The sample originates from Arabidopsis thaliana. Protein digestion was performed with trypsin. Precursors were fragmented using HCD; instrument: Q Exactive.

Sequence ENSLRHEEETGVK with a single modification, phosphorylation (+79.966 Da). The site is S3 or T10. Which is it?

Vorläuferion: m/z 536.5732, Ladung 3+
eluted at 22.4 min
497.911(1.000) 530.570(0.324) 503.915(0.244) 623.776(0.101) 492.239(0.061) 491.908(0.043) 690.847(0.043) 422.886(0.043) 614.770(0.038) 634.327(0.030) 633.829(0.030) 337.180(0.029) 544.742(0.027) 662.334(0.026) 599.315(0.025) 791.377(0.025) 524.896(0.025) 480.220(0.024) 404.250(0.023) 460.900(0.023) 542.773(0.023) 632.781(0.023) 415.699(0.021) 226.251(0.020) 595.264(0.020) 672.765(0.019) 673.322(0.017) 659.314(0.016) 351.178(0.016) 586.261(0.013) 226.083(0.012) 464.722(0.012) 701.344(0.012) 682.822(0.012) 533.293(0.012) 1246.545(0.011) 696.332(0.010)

The evidence from y10(2+) at 599.315, y6 at 662.334 and y7 at 791.377 fits S3 and not T10. The position is S3, as in ENS(ph)LRHEEETGVK.

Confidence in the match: 99%
Marked peaks:
226.083 → b2-H2O
404.250 → y4
464.722 → y8(2+)
503.915 → precursor-H3PO4(3+)
530.570 → precursor-H2O(3+)
533.293 → y5
542.773 → y9(2+)
599.315 → y10(2+)
632.781 → b11-H3PO4(2+)
633.829 → y11-H3PO4(2+)
634.327 → y11-H3PO4(2+) 13C
662.334 → y6
672.765 → b11-H2O(2+)
690.847 → y12-H3PO4(2+)
791.377 → y7